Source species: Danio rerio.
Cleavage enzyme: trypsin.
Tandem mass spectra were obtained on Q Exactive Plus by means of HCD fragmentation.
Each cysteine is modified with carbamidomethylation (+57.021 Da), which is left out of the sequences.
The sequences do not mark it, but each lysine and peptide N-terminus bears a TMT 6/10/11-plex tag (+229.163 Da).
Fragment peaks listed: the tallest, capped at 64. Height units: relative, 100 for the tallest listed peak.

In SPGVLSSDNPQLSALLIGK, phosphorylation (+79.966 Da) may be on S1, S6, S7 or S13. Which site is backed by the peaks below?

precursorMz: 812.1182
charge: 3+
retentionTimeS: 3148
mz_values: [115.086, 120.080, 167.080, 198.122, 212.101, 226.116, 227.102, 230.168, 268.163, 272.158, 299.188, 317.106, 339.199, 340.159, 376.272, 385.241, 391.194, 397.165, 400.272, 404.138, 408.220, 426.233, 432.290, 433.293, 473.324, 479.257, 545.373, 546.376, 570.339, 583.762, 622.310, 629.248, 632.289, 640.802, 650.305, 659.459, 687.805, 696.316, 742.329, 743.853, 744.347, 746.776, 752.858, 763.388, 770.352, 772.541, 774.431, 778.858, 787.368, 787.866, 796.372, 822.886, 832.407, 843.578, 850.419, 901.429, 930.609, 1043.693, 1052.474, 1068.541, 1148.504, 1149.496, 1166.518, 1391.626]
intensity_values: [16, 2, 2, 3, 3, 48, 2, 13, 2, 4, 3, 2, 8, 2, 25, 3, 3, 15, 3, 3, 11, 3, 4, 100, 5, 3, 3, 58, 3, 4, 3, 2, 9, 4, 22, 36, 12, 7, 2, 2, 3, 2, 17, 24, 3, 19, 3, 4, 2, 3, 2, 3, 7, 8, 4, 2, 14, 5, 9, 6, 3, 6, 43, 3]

Ion(s) b1 at 397.165, b4 at 650.305 and b5 at 763.388: match for S1, no match for S6. A modification at S1 accounts for b1 at 397.165, b4 at 650.305 and b5 at 763.388, whereas one at S7 does not. The fragment evidence, b4 at 650.305, b5 at 763.388 and b9 at 1166.518, agrees with S1 but not with S13. The residue carrying it is S1: S(ph)PGVLSSDNPQLSALLIGK.

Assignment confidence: high, 99%
Assigned peaks: 376.272 y1; 433.293 y2; 546.376 y3; 659.459 y4; 772.541 y5; 843.578 y6; 930.609 y7; 1043.693 y8; 397.165 b1; 650.305 b4; 763.388 b5; 850.419 b6; 1052.474 b8; 1166.518 b9; 1391.626 b11; 632.289 b4-H2O; 832.407 b6-H2O; 1068.541 b9-H3PO4; 1148.504 b9-H2O; 1149.496 b9-NH3; 622.310 a4; 198.122 internal-PQ-CO; 212.101 internal-NP; 226.116 internal-PQ; 272.158 internal-LSA; 317.106 internal-SDN; 339.199 internal-PQL; 340.159 internal-NPQ; 385.241 internal-LSAL; 404.138 internal-SSDN; 426.233 internal-PQLS; 230.168 whole tag